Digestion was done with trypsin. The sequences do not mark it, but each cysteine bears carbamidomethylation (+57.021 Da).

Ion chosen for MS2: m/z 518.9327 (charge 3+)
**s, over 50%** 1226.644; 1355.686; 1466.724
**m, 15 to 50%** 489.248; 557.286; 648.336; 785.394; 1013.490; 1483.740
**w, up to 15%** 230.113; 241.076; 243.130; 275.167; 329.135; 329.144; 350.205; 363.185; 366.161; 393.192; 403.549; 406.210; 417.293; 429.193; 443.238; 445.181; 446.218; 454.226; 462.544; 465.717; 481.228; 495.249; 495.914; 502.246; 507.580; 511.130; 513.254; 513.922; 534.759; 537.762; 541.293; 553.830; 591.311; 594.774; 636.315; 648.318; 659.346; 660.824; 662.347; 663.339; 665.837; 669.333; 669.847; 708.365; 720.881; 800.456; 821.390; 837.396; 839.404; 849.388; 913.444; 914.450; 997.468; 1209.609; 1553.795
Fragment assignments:
ion	m/z
y2	275.167
y3	406.210
y5	648.336
y6	785.394
y6++	393.192
y7	913.444
y9++	557.286
y10	1226.644
y11	1355.686
y12	1483.740
y12+++	495.249
b3	329.144
b5	541.293
b8++	454.226
y8-NH3	997.468
y10-NH3	1209.609
y11-H2O++	669.333
y11-NH3++	669.847
y12-NH3	1466.724
precursor-NH3+++	513.254
TQ internal	230.113
EL internal	243.130
Candidates:
1. AQELVTQHEIMQK (99%)
Modified residues: none | Elemental formula: C66H111N19O22S | Calculated mass: 1553.7872 Da | Explained intensity: 62% | Observed mass: 1553.776 Da